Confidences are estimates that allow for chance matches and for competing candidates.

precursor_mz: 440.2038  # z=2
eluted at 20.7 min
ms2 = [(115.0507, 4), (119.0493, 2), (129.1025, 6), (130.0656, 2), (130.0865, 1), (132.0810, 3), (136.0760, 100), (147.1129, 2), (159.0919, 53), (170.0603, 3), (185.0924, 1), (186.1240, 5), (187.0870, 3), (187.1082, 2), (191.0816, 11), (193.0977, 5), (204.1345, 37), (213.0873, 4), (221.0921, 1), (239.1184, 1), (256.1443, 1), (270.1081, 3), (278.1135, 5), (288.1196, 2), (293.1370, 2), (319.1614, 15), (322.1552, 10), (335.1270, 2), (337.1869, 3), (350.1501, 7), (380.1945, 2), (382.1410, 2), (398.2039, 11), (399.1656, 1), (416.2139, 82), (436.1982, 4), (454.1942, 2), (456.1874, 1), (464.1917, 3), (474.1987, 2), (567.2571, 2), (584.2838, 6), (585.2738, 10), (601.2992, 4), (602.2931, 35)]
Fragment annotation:
y1 +K: 147.1129
y2 +G: 204.1345
y3 +D: 319.1614
y4 +P: 416.2139
y5 +W: 602.2931
b2 +GG: 115.0507
b3 +Y: 278.1135
b4 +W: 464.1917
y1-H2O: 129.1025
y1-NH3: 130.0865
y2-H2O: 186.1240
y2-NH3: 187.1082
y4-H2O: 398.2039
y5-H2O: 584.2838
y5-NH3++: 293.1370
a4: 436.1982
internal-PD-CO: 185.0924
internal-GY-CO: 193.0977
internal-PD: 213.0873
internal-GY: 221.0921
internal-PDG: 270.1081
internal-YW-CO: 322.1552
internal-YW: 350.1501
internal-WPD: 399.1656
internal-WPDG: 456.1874
imm(Y): 136.0760
imm(W): 159.0919
Call: GGYWPDGK, 99%
PTMs: none | Chemical formula: C41H54N10O12 | Theoretical neutral mass: 878.3923 Da | Bond coverage: 6 of 7 | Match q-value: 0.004 | Order taken from the database: none

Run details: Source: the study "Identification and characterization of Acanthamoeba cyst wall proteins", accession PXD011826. Source organism: Acanthamoeba castellanii str. Neff. Sample conditions: strain: Neff; material: purified mature cyst walls. Proteolysis was carried out with trypsin.